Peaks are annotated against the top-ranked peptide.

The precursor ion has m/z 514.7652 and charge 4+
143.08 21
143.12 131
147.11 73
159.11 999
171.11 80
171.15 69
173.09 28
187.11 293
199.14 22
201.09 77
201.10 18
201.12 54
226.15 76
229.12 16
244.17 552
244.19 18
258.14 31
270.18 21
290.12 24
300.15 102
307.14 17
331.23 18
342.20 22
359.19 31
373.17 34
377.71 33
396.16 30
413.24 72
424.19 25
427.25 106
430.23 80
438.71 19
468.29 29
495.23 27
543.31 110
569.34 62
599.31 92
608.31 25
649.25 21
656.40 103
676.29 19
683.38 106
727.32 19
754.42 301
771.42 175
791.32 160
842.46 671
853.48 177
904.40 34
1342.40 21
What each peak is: y1 +K = 147.11 | y3 +AL = 331.23 | y4 +H = 468.29 | y5 +T = 569.34 | y6 +N = 683.38 | y6++ = 342.20 | y7 +A = 754.42 | y7++ = 377.71 | y8 +V = 853.48 | y8++ = 427.25 | b2 +AA = 143.08 | b3 +M(ox) = 290.12 | b6 +KEE = 676.29 | b7 +D = 791.32 | b7++ = 396.16 | b8 +L = 904.40 | b7-CH4SO = 727.32 | int(AVV) = 270.18 | int(EAV) = 300.15 | int(LEAV) = 413.24 | int(ANTH) = 424.19
Putative IDs:
- AAM(ox)KEEDLEAVVANTHALK	99%
Elemental formula: C87H146N24O31S
Theoretical neutral mass: 2055.0307 Da
Share of listed intensity explained: 27%
Cleavages seen: 12 of 18
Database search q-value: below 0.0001
Protein match: Peptidase M16C associated domain-containing protein (CHLRE_01g020918v5, A0A2K3E651)
Location: 585-603

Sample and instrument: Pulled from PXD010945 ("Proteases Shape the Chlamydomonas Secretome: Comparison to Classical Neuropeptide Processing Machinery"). Species of origin: Chlamydomonas reinhardtii. Conditions of this sample: material: soluble secretome of mating gametes; extract: SDS-PAGE gel slice, tryptic digest. Protease used: trypsin. Instrument: Orbitrap Fusion.